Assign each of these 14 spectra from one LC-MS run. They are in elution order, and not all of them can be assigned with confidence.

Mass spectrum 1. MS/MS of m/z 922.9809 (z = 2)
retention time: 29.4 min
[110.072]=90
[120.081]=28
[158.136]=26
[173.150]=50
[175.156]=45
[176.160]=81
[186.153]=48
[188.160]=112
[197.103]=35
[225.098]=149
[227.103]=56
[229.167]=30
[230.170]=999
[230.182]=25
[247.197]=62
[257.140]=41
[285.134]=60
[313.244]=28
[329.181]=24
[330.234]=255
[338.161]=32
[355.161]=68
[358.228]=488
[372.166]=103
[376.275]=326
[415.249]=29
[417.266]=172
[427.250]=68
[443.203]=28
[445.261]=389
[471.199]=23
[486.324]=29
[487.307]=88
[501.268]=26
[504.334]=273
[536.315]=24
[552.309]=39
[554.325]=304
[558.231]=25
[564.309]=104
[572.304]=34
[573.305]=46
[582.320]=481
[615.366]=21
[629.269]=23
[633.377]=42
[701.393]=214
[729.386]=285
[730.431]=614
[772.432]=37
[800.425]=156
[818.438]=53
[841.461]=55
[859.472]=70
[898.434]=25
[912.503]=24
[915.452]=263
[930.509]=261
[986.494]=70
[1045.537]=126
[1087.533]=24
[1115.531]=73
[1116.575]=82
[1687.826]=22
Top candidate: (+229.16)-QSHFAN(+0.98)AEPEQK(+229.16)
Chance of being right: 0.99
Marked peaks: 230.170 is intact tag; 730.431 is y(4); 358.228 is b(1); 582.320 is b(3); 445.261 is b(2); 376.275 is y(1); 554.325 is a(3); 729.386 is b(4); 504.334 is y(2); 915.452 is b(6); 930.509 is y(6); 330.234 is a(1); 701.393 is a(4); 417.266 is a(2); 800.425 is b(5); 225.098 is int(SH); 1045.537 is y(7); 564.309 is b(3)-H2O; 372.166 is int(SHF); 110.072 is Imm-H; 487.307 is y(2)-NH3; 1116.575 is y(8); 1115.531 is b(8); 986.494 is b(7); 859.472 is y(5); 355.161 is int(PEQ); 427.250 is b(2)-H2O; 285.134 is int(HF); 227.103 is int(EP); 841.461 is y(5)-H2O; 633.377 is y(3); 257.140 is int(HF-CO); 772.432 is a(5); 197.103 is int(SH-CO); 486.324 is y(2)-H2O; 120.081 is Imm-F; 443.203 is int(SHFA); 1087.533 is a(8); 912.503 is y(6)-H2O; 471.199 is int(HFAN(+0.98)); 615.366 is y(3)-H2O

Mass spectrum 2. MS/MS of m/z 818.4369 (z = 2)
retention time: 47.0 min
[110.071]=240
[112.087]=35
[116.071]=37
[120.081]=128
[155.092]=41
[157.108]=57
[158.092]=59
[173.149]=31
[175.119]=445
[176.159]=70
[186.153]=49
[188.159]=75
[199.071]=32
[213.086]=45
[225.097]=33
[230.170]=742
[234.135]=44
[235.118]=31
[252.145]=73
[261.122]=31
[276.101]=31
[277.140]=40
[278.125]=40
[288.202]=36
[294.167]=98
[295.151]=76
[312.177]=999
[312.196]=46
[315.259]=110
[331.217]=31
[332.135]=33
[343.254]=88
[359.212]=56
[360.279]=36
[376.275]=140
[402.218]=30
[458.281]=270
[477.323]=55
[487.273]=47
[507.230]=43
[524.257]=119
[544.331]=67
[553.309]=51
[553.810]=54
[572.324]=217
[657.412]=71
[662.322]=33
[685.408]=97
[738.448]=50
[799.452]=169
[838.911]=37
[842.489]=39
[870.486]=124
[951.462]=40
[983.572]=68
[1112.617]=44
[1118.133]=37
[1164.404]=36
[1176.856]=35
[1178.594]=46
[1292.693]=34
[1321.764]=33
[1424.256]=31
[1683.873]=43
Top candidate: (+229.16)-LDNINALEPDHR
Chance of being right: 0.99
Marked peaks: 312.177 is y(2); 230.170 is intact tag; 175.119 is y(1); 458.281 is b(2); 110.071 is Imm-H; 572.324 is b(3); 799.452 is b(5); 870.486 is b(6); 524.257 is y(4); 315.259 is a(1); 294.167 is y(2)-H2O; 685.408 is b(4); 343.254 is b(1); 295.151 is y(2)-NH3; 657.412 is a(4); 983.572 is b(7); 544.331 is a(3); 158.092 is y(1)-NH3; 157.108 is y(1)-H2O; 1178.594 is y(10); 213.086 is int(PD); 1112.617 is b(8); 507.230 is y(4)-NH3; 951.462 is y(8); 842.489 is a(6); 112.087 is Imm-R-NH3

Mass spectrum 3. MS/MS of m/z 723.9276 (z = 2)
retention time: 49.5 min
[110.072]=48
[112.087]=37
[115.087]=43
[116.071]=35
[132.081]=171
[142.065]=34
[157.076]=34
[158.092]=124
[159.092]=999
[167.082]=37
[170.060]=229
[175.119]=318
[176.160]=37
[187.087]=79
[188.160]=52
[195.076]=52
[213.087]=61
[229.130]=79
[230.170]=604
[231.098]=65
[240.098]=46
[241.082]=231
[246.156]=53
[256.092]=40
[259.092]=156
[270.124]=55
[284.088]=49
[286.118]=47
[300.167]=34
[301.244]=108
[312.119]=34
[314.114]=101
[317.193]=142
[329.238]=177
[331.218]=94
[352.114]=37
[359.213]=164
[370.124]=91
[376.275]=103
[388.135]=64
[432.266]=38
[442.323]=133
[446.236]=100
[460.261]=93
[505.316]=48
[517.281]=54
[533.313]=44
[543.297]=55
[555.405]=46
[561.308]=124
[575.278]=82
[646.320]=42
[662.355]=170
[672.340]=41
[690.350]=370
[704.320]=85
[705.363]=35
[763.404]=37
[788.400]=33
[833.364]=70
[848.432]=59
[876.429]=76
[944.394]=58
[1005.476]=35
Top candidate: (+229.16)-VLLEEQ(+0.98)EK(+229.16)
Chance of being right: 0.75
Marked peaks: 230.170 is intact tag; 329.238 is b(1); 442.323 is b(2); 301.244 is a(1); 376.275 is y(1); 505.316 is y(2); 555.405 is b(3); 763.404 is y(4)

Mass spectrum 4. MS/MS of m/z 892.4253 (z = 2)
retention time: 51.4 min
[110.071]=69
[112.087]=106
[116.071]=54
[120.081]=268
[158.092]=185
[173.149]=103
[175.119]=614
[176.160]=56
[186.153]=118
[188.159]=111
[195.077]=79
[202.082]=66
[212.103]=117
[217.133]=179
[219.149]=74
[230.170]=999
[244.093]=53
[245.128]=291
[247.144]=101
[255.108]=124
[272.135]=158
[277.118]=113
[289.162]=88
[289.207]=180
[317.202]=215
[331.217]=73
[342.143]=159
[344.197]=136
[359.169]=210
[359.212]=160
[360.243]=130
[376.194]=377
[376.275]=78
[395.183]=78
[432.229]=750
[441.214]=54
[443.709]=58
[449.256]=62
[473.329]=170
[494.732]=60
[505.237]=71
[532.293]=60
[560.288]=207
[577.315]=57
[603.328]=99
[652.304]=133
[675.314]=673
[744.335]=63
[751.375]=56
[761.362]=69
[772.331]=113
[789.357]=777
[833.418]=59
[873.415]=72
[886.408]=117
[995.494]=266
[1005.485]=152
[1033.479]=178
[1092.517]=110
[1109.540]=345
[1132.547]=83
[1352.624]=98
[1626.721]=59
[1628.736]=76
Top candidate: unknown

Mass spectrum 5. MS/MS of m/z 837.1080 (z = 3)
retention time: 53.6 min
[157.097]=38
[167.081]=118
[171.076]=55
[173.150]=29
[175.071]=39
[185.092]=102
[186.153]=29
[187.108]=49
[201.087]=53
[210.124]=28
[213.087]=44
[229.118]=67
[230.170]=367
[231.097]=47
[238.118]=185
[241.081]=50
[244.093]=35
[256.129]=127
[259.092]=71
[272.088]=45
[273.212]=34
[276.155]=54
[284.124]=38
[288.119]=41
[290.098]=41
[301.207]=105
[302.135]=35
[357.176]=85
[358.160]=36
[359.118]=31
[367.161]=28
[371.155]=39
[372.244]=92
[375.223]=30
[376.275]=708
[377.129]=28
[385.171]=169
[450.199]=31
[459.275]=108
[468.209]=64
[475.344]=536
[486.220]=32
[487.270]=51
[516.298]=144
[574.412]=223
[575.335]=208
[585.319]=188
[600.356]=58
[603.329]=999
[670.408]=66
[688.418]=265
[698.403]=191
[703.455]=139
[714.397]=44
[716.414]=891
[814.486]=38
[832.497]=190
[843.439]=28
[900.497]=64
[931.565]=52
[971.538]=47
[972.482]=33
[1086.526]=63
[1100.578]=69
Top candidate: (+229.16)-AASGSIPSAETSSSDVEEVVK(+229.16) as its M+1 isotope
Chance of being right: 0.99
Marked peaks: 603.329 is b(5); 716.414 is b(6); 376.275 is y(1); 475.344 is y(2); 230.170 is intact tag; 688.418 is a(6); 574.412 is y(3); 575.335 is a(5); 698.403 is b(6)-H2O; 832.497 is y(5); 585.319 is b(5)-H2O; 238.118 is int(PSA-H2O); 385.171 is int(PSAE); 516.298 is b(4); 703.455 is y(4); 256.129 is int(PSA); 167.081 is int(PS-H2O); 459.275 is b(3); 301.207 is b(1); 185.092 is int(PS); 372.244 is b(2); 259.092 is int(EE); 1100.578 is b(10); 229.118 is int(VE); 900.497 is b(8); 201.087 is int(AE); 931.565 is y(6); 241.081 is int(EE-H2O); 971.538 is b(9); 231.097 is int(ET); 272.088 is int(SSD-H2O); 213.087 is int(ET-H2O); 288.119 is int(SAE); 290.098 is int(SSD); 175.071 is int(SS); 814.486 is y(5)-H2O; 157.097 is int(PS-CO); 284.124 is int(AET-H2O); 358.160 is int(VEE); 302.135 is int(AET); 273.212 is a(1); 486.220 is int(PSAET); 377.129 is int(SSSD)

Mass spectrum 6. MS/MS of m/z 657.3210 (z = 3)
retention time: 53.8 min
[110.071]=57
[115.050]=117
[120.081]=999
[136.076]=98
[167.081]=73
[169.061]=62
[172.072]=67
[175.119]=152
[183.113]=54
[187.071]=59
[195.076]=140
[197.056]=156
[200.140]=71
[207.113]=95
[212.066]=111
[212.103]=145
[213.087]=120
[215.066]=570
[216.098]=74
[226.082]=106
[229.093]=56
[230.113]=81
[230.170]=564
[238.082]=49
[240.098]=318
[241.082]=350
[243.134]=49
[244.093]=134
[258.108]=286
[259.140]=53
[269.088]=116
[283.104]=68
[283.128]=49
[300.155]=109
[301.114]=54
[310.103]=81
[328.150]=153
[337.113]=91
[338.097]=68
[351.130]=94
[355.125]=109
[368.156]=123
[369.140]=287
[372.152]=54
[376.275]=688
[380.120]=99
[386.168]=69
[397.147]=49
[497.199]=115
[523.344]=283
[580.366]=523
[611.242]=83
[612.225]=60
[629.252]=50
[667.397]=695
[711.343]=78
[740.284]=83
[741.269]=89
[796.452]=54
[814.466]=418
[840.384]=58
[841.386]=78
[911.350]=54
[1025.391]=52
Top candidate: QEQENEGNNIFSGFK(+229.16)
Chance of being right: 0.99
Marked peaks: 120.081 is Imm-F; 667.397 is y(4); 376.275 is y(1); 230.170 is intact tag; 580.366 is y(3); 814.466 is y(5); 241.082 is b(2)-NH3; 240.098 is b(2)-H2O; 369.140 is b(3)-NH3; 258.108 is b(2); 523.344 is y(2); 244.093 is int(EN); 368.156 is b(3)-H2O; 497.199 is b(4)-H2O; 226.082 is int(EN-H2O); 741.269 is b(6)-NH3; 611.242 is b(5)-H2O; 740.284 is b(6)-H2O; 230.113 is a(2); 216.098 is int(EN-CO); 386.168 is b(3); 283.104 is int(NEG-H2O); 172.072 is int(GN); 169.061 is int(EG-H2O); 612.225 is b(5)-NH3; 187.071 is int(EG); 229.093 is int(NN); 911.350 is b(8)-H2O; 372.152 is int(QEN); 301.114 is int(NEG); 796.452 is y(5)-H2O; 1025.391 is b(9)-H2O; 629.252 is b(5)

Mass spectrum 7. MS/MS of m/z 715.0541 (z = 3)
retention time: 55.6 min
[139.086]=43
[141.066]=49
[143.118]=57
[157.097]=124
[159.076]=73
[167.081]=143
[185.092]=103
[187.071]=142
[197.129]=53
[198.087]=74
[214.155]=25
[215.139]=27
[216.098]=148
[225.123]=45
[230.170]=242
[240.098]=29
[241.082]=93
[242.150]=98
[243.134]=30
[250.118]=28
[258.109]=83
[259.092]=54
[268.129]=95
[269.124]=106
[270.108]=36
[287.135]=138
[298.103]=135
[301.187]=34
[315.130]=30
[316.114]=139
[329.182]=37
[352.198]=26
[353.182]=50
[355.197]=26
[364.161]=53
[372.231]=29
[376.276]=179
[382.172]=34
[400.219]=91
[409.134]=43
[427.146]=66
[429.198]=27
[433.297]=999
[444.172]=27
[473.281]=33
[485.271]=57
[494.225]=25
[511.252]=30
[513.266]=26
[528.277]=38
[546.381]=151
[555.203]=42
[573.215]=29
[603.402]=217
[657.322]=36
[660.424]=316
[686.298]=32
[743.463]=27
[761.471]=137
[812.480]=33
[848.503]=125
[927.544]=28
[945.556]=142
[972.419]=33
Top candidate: ASQLQEGEEILPSTGGIGK(+229.16)
Chance of being right: 0.99
Marked peaks: 433.297 is y(2); 660.424 is y(5); 230.170 is intact tag; 603.402 is y(4); 376.276 is y(1); 546.381 is y(3); 216.098 is int(SQ); 167.081 is int(PS-H2O); 187.071 is int(EG); 945.556 is y(8); 316.114 is int(EGE); 287.135 is b(3); 761.471 is y(6); 298.103 is int(EGE-H2O); 848.503 is y(7); 157.097 is int(PS-CO); 269.124 is b(3)-H2O; 185.092 is int(PS); 242.150 is int(QL); 241.082 is int(EE-H2O); 400.219 is b(4); 258.109 is int(QE); 198.087 is int(SQ-H2O); 159.076 is b(2); 259.092 is int(EE); 141.066 is b(2)-H2O; 225.123 is int(EI-H2O); 528.277 is b(5); 329.182 is int(SQL); 270.108 is b(3)-NH3; 657.322 is b(6); 972.419 is b(9); 473.281 is y(8)^2; 243.134 is int(EI); 315.130 is int(QEG); 511.252 is b(5)-NH3; 240.098 is int(QE-H2O); 372.231 is y(6)-H2O^2; 927.544 is y(8)-H2O; 215.139 is int(EI-CO); 429.198 is int(GEEI); 743.463 is y(6)-H2O; 444.172 is int(QEGE); 513.266 is int(PSTGGI); 214.155 is int(QL-CO)

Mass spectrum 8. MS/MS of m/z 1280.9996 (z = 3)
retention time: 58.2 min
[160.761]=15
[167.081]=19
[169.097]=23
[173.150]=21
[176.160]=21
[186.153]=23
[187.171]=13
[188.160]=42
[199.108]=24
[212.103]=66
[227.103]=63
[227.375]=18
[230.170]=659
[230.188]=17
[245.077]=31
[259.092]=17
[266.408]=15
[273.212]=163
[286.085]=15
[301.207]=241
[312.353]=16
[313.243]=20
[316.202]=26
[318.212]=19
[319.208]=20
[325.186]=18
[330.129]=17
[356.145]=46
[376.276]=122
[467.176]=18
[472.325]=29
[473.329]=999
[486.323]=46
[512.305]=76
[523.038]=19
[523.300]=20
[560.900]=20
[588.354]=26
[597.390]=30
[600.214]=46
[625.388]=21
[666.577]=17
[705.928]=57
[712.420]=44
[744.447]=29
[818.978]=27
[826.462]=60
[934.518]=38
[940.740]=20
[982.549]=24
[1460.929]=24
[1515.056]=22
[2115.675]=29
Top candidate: (+229.16)-APNLSNVGAK(+229.16)PESSGIAPEEEDVDETGVDPK(+229.16) as its M+2 isotope
Chance of being right: 0.90
Marked peaks: 473.329 is y(2); 230.170 is intact tag; 301.207 is b(1); 273.212 is a(1); 376.276 is y(1); 512.305 is b(3); 212.103 is int(PN); 227.103 is int(PE); 826.462 is b(6); 705.928 is b(10)^2; 600.214 is int(PEEED); 486.323 is int(GAK(+229.16)); 356.145 is int(PEE); 712.420 is b(5); 934.518 is b(15)^2; 245.077 is int(ED); 597.390 is a(4); 744.447 is y(5); 818.978 is b(12)^2; 588.354 is y(3); 199.108 is int(PE-CO); 982.549 is b(8); 169.097 is int(AP); 625.388 is b(4); 325.186 is int(PNL); 259.092 is int(EE); 330.129 is int(DVD)

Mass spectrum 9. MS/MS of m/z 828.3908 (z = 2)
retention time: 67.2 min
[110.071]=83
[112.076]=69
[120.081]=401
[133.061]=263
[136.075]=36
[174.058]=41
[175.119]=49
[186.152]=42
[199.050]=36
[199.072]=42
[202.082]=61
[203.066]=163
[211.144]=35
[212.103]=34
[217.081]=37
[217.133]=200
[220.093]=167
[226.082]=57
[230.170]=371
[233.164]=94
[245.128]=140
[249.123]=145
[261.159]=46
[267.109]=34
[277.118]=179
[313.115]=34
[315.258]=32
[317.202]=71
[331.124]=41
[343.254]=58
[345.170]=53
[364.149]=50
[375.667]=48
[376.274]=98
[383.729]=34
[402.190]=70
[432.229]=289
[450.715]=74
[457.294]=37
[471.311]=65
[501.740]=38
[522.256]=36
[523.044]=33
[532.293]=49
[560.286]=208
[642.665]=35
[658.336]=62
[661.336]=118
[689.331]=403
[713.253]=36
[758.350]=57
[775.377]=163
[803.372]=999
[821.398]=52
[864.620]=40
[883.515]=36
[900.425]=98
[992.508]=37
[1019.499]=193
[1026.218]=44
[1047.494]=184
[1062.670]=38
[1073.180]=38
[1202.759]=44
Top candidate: (+229.16)-SDQENPFIFESN
Chance of being right: 0.99
Marked peaks: 803.372 is b(5); 689.331 is b(4); 120.081 is Imm-F; 230.170 is intact tag; 432.229 is b(2); 133.061 is y(1); 560.286 is b(3); 217.133 is int(PF-CO); 1019.499 is a(7); 1047.494 is b(7); 277.118 is int(FE); 220.093 is y(2); 775.377 is a(5); 203.066 is y(2)-NH3; 249.123 is int(FE-CO); 245.128 is int(PF); 661.336 is a(4); 900.425 is b(6); 233.164 is int(FI-CO); 317.202 is b(1); 202.082 is y(2)-H2O; 364.149 is int(FES); 532.293 is a(3); 261.159 is int(FI); 199.072 is int(ES-H2O); 331.124 is y(3)-H2O; 217.081 is int(ES); 212.103 is int(NP)

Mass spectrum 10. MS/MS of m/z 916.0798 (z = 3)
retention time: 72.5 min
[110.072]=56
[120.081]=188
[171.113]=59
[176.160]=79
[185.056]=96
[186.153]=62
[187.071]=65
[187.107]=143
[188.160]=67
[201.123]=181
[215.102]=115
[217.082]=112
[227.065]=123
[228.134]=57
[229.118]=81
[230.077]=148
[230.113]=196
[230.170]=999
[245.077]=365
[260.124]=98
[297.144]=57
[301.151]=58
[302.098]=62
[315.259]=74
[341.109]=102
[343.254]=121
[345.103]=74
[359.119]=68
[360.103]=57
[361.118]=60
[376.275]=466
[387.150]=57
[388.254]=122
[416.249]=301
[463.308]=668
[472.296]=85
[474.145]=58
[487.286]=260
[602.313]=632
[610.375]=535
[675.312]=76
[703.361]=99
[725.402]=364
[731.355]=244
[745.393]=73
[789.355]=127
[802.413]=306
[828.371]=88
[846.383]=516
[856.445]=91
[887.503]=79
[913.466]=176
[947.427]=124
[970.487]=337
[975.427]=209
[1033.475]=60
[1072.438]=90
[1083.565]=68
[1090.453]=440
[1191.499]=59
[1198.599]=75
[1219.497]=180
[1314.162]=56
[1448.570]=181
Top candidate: (+229.16)-WADEDEDEGGDVDLGGMDFSK(+229.16) as its M+1 isotope
Chance of being right: 0.99
Marked peaks: 230.170 is intact tag; 463.308 is y(2); 602.313 is b(3); 610.375 is y(3); 846.383 is b(5); 376.275 is y(1); 1090.453 is b(7); 245.077 is int(DE); 725.402 is y(4); 970.487 is y(7); 416.249 is b(1); 487.286 is b(2); 731.355 is b(4); 975.427 is b(6); 120.081 is Imm-F; 201.123 is int(DL-CO); 1448.570 is b(11); 1219.497 is b(8); 913.466 is y(6); 230.077 is int(GGD); 187.107 is int(DV-CO); 947.427 is a(6); 227.065 is int(DE-H2O); 388.254 is a(1); 215.102 is int(DV); 217.082 is int(DE-CO); 703.361 is a(4); 856.445 is y(5); 1072.438 is b(7)-H2O; 828.371 is b(5)-H2O; 229.118 is int(DL); 1198.599 is y(9); 359.119 is int(DEGG); 1083.565 is y(8); 187.071 is int(AD); 302.098 is int(DEG); 361.118 is int(GGMD); 1191.499 is a(8); 171.113 is int(LG); 387.150 is int(GDVD); 228.134 is int(LGG); 360.103 is int(DED)

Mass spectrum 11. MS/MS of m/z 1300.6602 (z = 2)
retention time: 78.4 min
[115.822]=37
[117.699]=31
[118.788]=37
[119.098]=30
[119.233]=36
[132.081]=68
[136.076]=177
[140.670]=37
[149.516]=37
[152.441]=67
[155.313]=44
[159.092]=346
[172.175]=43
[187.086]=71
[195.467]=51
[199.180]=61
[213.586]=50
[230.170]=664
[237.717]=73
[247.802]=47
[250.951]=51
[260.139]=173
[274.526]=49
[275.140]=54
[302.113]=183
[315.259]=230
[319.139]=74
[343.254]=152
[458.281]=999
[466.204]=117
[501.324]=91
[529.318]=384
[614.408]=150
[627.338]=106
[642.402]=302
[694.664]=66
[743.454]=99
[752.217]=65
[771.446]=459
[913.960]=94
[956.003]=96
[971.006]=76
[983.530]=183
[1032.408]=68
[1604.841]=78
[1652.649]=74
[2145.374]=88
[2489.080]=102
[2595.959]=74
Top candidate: (+229.16)-LDALEPDNRIESEGGLIETWN
Chance of being right: 0.90
Marked peaks: 458.281 is b(2); 230.170 is intact tag; 771.446 is b(5); 529.318 is b(3); 159.092 is Imm-W; 642.402 is b(4); 315.259 is a(1); 302.113 is y(2)-NH3; 983.530 is b(7); 343.254 is b(1); 614.408 is a(4); 743.454 is a(5); 501.324 is a(3); 319.139 is y(2)

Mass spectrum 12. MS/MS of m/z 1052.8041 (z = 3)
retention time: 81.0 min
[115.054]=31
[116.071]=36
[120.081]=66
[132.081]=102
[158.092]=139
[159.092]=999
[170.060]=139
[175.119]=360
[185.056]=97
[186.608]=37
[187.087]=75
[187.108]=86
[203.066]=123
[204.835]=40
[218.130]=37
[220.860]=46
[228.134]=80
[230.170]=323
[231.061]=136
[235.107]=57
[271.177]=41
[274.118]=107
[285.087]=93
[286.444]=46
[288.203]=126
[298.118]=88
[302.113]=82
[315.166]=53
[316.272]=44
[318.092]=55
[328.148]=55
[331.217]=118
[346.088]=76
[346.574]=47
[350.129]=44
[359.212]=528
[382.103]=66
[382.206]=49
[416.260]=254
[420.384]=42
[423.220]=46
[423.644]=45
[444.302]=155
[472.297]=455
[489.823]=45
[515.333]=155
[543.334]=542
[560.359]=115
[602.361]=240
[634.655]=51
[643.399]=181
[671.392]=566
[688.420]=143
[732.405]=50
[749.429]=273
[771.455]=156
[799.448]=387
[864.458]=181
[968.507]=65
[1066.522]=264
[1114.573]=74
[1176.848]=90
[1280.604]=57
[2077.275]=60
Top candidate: (+229.16)-EIAQQWEDDWDDDDVSDDFSVQLR as its M+1 isotope
Chance of being right: 0.99
Marked peaks: 159.092 is Imm-W; 671.392 is b(4); 543.334 is b(3); 359.212 is b(1); 472.297 is b(2); 799.448 is b(5); 175.119 is y(1); 230.170 is intact tag; 749.429 is y(6); 1066.522 is y(9); 416.260 is y(3); 602.361 is y(5); 864.458 is y(7); 643.399 is a(4); 771.455 is a(5); 444.302 is a(2); 515.333 is y(4); 158.092 is y(1)-NH3; 231.061 is int(DD); 288.203 is y(2); 203.066 is int(SD); 331.217 is a(1); 274.118 is int(DW-CO); 185.056 is int(SD-H2O); 187.108 is int(VS); 302.113 is int(DW); 228.134 is int(VQ); 346.088 is int(DDD); 1114.573 is b(7); 120.081 is Imm-F; 968.507 is b(6)-NH3; 1280.604 is y(11); 235.107 is int(FS); 318.092 is int(SDD); 315.166 is int(SVQ); 732.405 is y(6)-NH3; 271.177 is y(2)-NH3

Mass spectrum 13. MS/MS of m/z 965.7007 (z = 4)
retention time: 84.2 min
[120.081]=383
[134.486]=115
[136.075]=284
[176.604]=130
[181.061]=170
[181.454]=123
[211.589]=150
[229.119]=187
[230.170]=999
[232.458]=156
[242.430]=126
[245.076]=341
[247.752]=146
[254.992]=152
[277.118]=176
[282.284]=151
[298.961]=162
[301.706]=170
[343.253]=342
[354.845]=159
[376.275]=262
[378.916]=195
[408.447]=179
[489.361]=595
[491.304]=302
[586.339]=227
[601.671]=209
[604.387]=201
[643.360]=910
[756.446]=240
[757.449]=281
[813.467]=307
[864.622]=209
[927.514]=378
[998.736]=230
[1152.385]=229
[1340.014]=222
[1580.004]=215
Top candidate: (+229.16)-LNEGIGGGLDEEDDGDGNDYIEFEDEDIDK(+229.16)I as its M+1 isotope
Chance of being right: 0.85
Marked peaks: 230.170 is intact tag; 643.360 is b(4); 489.361 is y(2); 120.081 is Imm-F; 927.514 is b(8); 343.253 is b(1); 813.467 is b(6); 136.075 is Imm-Y; 757.449 is b(5) isotope; 756.446 is b(5); 586.339 is b(3); 604.387 is y(3)

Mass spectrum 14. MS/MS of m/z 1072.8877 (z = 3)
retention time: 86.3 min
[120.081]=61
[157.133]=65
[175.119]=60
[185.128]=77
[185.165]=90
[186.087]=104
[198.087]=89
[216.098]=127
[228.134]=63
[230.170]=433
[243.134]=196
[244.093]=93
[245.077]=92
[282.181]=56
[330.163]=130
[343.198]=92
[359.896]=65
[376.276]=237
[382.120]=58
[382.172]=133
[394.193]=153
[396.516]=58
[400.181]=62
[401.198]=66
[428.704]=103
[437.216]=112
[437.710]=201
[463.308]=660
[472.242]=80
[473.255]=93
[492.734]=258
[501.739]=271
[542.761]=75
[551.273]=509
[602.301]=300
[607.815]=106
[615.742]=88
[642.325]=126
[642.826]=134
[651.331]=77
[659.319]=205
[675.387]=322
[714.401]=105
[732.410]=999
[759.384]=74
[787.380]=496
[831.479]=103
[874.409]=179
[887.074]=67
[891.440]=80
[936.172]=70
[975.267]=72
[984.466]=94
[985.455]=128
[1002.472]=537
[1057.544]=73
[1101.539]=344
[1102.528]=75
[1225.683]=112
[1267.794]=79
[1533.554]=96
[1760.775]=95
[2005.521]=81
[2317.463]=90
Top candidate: (+229.16)-DQEGQSQVLSAALEIVEDENVGPDSK(+229.16) as its M+1 isotope
Chance of being right: 0.85
Marked peaks: 732.410 is y(5); 463.308 is y(2); 1002.472 is b(7); 787.380 is b(5); 230.170 is intact tag; 1101.539 is b(8); 675.387 is y(4); 602.301 is b(3); 376.276 is y(1); 659.319 is b(4); 243.134 is int(LE); 874.409 is b(6); 216.098 is int(QS); 714.401 is y(5)-H2O; 186.087 is int(GQ); 831.479 is y(6); 984.466 is b(7)-H2O; 244.093 is int(EN); 473.255 is b(2); 343.198 is int(LSAA); 245.077 is int(ED); 198.087 is int(QS-H2O); 185.128 is int(AL); 759.384 is a(5); 1057.544 is y(8)-NH3; 157.133 is int(AL-CO); 228.134 is int(QV); 400.181 is int(ENVG)

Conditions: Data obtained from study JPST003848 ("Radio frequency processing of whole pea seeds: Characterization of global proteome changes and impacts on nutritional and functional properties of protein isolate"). The origin of the sample is Lathyrus oleraceus subsp. oleraceus. Proteins were subjected to digestion with trypsin. MS instrument: Q Exactive | fragmentation: HCD.